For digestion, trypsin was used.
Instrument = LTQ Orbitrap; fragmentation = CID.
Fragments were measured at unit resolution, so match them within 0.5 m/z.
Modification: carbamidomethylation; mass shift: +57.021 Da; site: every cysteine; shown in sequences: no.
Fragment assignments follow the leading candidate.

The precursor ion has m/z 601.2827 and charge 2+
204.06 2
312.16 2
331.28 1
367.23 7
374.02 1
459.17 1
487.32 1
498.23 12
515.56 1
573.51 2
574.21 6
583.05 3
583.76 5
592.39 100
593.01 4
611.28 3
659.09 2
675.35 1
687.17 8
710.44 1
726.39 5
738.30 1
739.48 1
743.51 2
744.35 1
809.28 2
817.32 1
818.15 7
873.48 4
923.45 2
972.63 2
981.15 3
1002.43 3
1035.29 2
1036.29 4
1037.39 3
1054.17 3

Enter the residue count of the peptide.
Residue count: 10.

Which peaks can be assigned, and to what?
| m/z | ion |
|---|---|
| 367.23 | y3 +YGK |
| 498.23 | y4 +M |
| 611.28 | y5 +I |
| 726.39 | y6 +D |
| 873.48 | y7 +F |
| 1002.43 | y8 +E |
| 459.17 | b4-NH3 |
| 574.21 | b5-NH3 |
| 687.17 | b6-NH3 |
| 817.32 | b7-H2O |
| 592.39 | prec-H2O++ |

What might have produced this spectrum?
1) QAEFDIMYGK	confident, 99%